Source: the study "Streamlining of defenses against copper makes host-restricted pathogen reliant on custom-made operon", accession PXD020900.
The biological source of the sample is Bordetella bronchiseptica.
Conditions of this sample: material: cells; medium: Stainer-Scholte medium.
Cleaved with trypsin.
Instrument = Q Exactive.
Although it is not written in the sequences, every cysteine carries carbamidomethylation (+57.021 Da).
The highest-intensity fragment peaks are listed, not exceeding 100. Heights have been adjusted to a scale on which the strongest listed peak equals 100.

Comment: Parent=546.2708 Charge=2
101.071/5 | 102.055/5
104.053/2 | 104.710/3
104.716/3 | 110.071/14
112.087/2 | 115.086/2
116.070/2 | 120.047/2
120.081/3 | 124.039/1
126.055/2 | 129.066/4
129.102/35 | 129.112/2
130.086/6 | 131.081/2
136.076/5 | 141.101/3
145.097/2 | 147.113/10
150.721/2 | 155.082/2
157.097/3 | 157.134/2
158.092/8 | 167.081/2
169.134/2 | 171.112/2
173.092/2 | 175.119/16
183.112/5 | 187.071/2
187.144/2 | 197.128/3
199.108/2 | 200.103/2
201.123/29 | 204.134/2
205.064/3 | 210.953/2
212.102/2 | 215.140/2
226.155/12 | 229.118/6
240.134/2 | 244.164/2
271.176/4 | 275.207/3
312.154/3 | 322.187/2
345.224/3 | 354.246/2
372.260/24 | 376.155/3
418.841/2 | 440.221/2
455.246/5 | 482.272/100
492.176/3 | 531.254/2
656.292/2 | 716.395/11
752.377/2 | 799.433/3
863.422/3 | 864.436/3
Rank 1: DLM[+15.9949]GATDPKK
Confidence: 0.99
Modified residues: oxidation on M3
Formula: C45H78N12O17S
Theoretical neutral mass: 1090.5329 Da
Explained intensity: 34%
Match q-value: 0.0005
Precursor neutral mass: 1090.527 Da
Order not shown by the fragments: D1-L2, G4-D7
Explained peaks: y1 at 147.113; y2 at 275.207; y3 at 372.260; y7 at 716.395; y8 at 863.422; b2 at 229.118; b3 at 376.155; y1-H2O at 129.102; y1-NH3 at 130.086; y8-CH4SO at 799.433; b3-CH4SO at 312.154; b7-CH4SO at 656.292; a2 at 201.123; imm(M) at 104.053